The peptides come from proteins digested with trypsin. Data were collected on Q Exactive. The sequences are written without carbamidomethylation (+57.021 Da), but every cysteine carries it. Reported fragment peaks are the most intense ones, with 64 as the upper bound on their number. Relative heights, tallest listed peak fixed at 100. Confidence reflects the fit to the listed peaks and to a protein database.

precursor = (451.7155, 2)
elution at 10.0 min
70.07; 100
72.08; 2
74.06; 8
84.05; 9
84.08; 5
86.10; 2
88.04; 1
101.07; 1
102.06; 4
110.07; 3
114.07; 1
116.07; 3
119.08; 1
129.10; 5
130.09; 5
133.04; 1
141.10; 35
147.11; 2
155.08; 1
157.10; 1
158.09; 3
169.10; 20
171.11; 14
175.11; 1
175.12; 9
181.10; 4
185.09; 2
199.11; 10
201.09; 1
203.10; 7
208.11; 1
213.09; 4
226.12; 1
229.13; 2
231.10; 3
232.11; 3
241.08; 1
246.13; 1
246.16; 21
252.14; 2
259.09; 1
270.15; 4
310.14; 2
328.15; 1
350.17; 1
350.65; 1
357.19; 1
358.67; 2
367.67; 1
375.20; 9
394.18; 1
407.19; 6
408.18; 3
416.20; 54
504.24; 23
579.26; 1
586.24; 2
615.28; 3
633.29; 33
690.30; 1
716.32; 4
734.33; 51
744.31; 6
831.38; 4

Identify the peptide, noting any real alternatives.
APTEEEAR
Posterior probability: 99%

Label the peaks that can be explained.
70.07 Imm-P
74.06 Imm-T
84.05 Imm-E-H2O
102.06 Imm-E
141.10 a2
158.09 y1-NH3
169.10 b2
171.11 internal PT-CO
175.12 y1
181.10 internal PT-H2O
199.11 internal PT
201.09 internal EA
203.10 internal TE-CO
213.09 internal TE-H2O
229.13 y2-NH3
231.10 internal TE
241.08 internal EE-H2O
246.16 y2
252.14 b3-H2O
259.09 internal EE
270.15 b3
310.14 internal PTE-H2O
328.15 internal PTE
357.19 y3-H2O
358.67 y6-H2O++
367.67 y6++
375.20 y3
407.19 y7-H2O++
416.20 y7++
504.24 y4
586.24 internal PTEEE
615.28 y5-H2O
633.29 y5
716.32 y6-H2O
734.33 y6
831.38 y7

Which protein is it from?
Cyclin-D1-binding protein 1-like N-terminal domain-containing protein (FUG_LOCUS114782, A0A2H3G9C0, Gibberella zeae), residues 2 to 9; number of other genes with the same peptide: 1.